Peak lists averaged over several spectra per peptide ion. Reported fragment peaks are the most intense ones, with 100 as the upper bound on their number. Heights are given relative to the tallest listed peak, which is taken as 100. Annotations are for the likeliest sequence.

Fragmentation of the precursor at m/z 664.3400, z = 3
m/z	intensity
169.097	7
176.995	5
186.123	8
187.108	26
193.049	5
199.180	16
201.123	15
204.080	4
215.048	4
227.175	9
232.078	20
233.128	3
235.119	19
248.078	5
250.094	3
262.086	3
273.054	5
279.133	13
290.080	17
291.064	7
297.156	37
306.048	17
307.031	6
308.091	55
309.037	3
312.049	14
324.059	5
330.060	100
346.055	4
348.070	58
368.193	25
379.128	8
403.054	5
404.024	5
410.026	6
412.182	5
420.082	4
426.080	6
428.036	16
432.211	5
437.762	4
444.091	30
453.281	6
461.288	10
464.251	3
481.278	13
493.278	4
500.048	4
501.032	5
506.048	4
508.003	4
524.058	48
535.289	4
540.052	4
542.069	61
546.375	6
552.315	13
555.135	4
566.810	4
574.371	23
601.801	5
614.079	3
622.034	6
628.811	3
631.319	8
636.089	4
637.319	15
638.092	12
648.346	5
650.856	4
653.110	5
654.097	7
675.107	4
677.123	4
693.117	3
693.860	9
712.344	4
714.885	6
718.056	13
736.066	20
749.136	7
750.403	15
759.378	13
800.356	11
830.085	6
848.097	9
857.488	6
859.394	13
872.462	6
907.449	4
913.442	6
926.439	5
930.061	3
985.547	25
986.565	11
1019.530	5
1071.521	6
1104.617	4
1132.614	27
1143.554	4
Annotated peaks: {"y2 +C[Carbamidomethyl]E": 308.091, "y3 +A": 379.128, "y8": 859.394, "b2 +LL": 227.175, "b4 +PH": 461.288, "b5 +I": 574.371, "b8 +PAD": 857.488, "b9 +Q": 985.547, "b9++": 493.278, "b10 +F": 1132.614, "b10++": 566.810, "b12++ +PA": 650.856, "b13++ +Q": 714.885, "b14++ +A": 750.403, "y2-H2O": 290.080, "a2": 199.180, "a5": 546.375, "a10": 1104.617, "int(PAQ)": 297.156, "int(PAQA)": 368.193, "int(PADQ)": 412.182, "int(PAQAL)": 481.278, "int(PAQALA)": 552.315, "int(PHIPAD)": 631.319, "b9 iso1": 986.565}
Possible identities:
* LLPHIPADQFPAQALAC[Carbamidomethyl]E, very strong, 99%
PTMs: carbamidomethylation on C17
Chemical formula: C90H139N23O26S
Calculated mass: 1989.9982 Da
Intensity explained: 31%
Bond coverage: 11 of 17
Protein match: Tryptophanase (tnaA, P0A853)
Residues: 367-384
Species: Escherichia coli

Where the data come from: This one is from Escherichia coli. Fragmentation = HCD.